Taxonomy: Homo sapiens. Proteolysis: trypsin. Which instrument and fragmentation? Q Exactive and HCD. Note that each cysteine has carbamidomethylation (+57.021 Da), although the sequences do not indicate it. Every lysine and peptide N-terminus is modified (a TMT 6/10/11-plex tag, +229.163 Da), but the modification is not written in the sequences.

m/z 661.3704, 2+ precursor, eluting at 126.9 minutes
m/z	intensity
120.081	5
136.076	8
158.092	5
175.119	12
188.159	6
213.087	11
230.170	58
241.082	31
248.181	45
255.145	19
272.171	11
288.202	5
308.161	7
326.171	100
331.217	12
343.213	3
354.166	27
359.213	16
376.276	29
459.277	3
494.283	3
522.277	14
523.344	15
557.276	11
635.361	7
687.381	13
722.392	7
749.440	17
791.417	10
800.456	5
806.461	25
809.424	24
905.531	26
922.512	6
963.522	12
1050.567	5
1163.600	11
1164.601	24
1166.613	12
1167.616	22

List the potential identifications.
EYLSSLQPR (99%)

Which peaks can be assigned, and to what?
136.076 immonium Y | 158.092 y_1-NH3 | 175.119 y_1 | 230.170 intact tag | 255.145 y_2-NH3 | 272.171 y_2 | 331.217 a_1 | 359.213 b_1 | 494.283 a_2 | 522.277 b_2 | 635.361 b_3 | 687.381 y_6 | 722.392 b_4 | 791.417 b_5-H2O | 800.456 y_7 | 809.424 b_5 | 922.512 b_6 | 963.522 y_8 | 1050.567 b_7

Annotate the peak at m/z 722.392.
The identity of the m/z 722.392 peak is b_4: the first 4 residues (EYLS), charge 1+.

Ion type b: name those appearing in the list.
b1, b2, b3, b4, b5, b6 and b7.

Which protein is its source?
THO complex subunit 5 (THOC5, Q13769), residues 224 to 232.